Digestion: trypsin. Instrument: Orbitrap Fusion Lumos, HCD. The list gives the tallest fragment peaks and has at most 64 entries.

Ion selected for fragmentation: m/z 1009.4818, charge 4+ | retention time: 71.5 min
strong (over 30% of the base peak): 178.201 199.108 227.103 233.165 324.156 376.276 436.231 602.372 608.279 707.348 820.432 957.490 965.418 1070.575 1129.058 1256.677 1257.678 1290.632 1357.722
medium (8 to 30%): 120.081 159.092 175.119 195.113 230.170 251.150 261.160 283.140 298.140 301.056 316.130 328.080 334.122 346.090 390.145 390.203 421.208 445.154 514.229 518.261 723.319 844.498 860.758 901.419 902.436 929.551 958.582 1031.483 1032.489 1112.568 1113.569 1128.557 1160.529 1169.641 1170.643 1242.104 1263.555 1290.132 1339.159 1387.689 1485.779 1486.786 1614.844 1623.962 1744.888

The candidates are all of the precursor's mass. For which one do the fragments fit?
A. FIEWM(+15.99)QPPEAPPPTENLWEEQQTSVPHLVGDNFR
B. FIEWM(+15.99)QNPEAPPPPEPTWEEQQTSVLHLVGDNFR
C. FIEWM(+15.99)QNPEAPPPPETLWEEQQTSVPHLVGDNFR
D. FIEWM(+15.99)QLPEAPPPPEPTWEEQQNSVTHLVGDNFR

Selected: B, FIEWM(+15.99)QNPEAPPPPEPTWEEQQTSVLHLVGDNFR.

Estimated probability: 0.95
Labelled peaks: 120.081 [immonium F]; 159.092 [immonium W]; 175.119 [y1]; 195.113 [int. PP]; 199.108 [int. PT]; 227.103 [int. PE]; 233.165 [a2]; 251.150 [int. LH]; 261.160 [b2]; 298.140 [int. PEA]; 316.130 [int. EW]; 324.156 [int. PPE]; 334.122 [int. WM(+15.99)]; 390.145 [int. M(+15.99)QN]; 390.203 [b3]; 421.208 [int. PPPE]; 436.231 [y3]; 514.229 [int. EPTW]; 518.261 [int. PPPPE]; 608.279 [y5]; 707.348 [y6]; 723.319 [b5]; 820.432 [y7]; 901.419 [b7-CH4SO]; 957.490 [y8]; 965.418 [b7]; 1070.575 [y9]; 1128.557 [y19^2+]; 1129.058 [y19^2+ isotope]; 1169.641 [y10]; 1170.643 [y10 isotope]; 1256.677 [y11]; 1257.678 [y11 isotope]; 1290.132 [y22^2+]; 1357.722 [y12]; 1485.779 [y13]; 1486.786 [y13 isotope]